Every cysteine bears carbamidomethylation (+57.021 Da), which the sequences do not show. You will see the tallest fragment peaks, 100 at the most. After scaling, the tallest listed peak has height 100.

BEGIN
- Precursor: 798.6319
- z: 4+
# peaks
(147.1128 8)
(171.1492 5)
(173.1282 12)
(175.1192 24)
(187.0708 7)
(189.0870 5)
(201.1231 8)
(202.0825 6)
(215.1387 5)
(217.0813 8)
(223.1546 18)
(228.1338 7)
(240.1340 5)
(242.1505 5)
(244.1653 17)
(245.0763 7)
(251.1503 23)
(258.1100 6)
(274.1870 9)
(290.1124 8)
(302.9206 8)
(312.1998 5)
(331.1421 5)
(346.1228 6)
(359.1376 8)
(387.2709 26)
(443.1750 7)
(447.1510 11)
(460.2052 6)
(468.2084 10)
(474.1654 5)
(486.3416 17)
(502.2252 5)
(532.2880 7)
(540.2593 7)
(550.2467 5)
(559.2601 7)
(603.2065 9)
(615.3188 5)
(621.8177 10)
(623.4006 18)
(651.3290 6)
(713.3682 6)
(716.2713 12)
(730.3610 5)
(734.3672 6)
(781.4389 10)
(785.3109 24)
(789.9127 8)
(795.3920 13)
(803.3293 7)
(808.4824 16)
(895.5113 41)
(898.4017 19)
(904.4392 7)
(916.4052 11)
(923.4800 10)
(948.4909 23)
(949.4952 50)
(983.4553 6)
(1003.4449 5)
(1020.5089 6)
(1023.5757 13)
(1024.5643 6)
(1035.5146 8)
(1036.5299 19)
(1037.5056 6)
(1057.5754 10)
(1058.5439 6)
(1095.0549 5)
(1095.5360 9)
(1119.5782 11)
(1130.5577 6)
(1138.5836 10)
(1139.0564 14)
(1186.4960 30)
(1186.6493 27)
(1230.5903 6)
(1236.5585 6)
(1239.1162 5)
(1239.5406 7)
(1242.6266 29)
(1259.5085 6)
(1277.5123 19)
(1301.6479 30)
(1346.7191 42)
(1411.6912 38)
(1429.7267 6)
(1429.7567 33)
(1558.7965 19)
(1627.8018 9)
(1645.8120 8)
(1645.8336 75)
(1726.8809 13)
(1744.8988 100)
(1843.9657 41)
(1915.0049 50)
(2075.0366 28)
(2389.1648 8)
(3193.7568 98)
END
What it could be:
  CPTDELSLSNCAVVSEKDYQSGQHVIVR (near certain)
Molecular formula: C133H215N39O48S2; Precursor error: -1.2 ppm; Intensity explained: 57%; Cleavages seen: 24 of 27; Protein's organism: Cricetulus griseus; Order taken from the database: C1-P2, L6-S7, G22-Q23
Annotation: y1 +R 175.1192; y2 +V 274.1870; y3 +I 387.2709; y4 +V 486.3416; y5 +H 623.4006; y5^2 312.1998; y7 +GQ 808.4824; y8 +S 895.5113; y9 +Q 1023.5757; y10 +Y 1186.6493; y11 +D 1301.6479; y11^2 651.3290; y12 +K 1429.7567; y13 +E 1558.7965; y14 +S 1645.8336; y15 +V 1744.8988; y16 +V 1843.9657; y16^3 615.3188; y17 +A 1915.0049; y18 +C 2075.0366; y19^2 +N 1095.0549; y19^3 730.3610; y21 +LS 2389.1648; y26^4 734.3672; b3 +CPT 359.1376; b4 +D 474.1654; b5 +E 603.2065; b7 +LS 803.3293; b8 +L 916.4052; b9 +S 1003.4449; b11 +NC 1277.5123; y14-H2O 1627.8018; y15-H2O 1726.8809; y17-NH3^2 949.4952; b7-H2O 785.3109; b8-H2O 898.4017; b11-H2O 1259.5085; a3 331.1421; internal LS-CO 173.1282; internal TD-CO 189.0870; internal LS 201.1231; internal SN 202.0825; internal TD 217.0813; internal DE 245.0763; internal TDE 346.1228; internal PTDE 443.1750; internal SEKD 460.2052

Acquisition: The sample derives from Cricetulus griseus. Sample details: strain: CHO cells; material: cells; extract: membrane fraction. The peptides result from digestion with trypsin. Acquisition was done on Q Exactive HF. Note that fragments of known charge are reported as if singly charged.